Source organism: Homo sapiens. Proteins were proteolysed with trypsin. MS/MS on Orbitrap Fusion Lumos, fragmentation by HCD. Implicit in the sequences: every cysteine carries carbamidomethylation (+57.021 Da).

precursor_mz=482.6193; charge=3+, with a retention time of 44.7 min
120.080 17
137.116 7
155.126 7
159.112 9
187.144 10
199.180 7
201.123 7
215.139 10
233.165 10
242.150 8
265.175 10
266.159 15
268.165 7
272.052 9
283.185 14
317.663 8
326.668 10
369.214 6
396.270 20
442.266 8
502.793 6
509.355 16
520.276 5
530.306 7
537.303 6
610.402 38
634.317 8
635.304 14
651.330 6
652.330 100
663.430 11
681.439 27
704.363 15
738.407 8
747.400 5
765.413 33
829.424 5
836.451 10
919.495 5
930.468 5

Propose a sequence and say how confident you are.
QR[Label:13C(6)15N(4)]LEDLATLIQK[Label:13C(6)15N(2)] - near certain

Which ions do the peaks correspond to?
137.12 y1-18; 155.13 y1; 187.14 internal TL-28; 215.14 internal TL; 242.15 internal IQ; 265.18 y2-18; 266.16 y2-17; 283.19 y2; 317.66 b5-18^2; 326.67 b5^2; 396.27 y3; 509.36 y4; 520.28 b4-17; 537.30 b4; 610.40 y5; 634.32 b5-18; 635.30 b5-17; 652.33 b5; 663.43 y6-18; 681.44 y6; 747.40 b6-18; 765.41 b6; 836.45 b7; 919.50 b8-18

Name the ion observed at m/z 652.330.
The identity of the m/z 652.330 peak is b5: the first 5 residues (QRLED), charge 1+.

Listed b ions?
b4, b5, b6 and b7.

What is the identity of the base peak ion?
At m/z 652.330: b5, corresponding to the first 5 residues (QRLED), charge 1+.

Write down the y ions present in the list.
y1, y2, y3, y4, y5 and y6.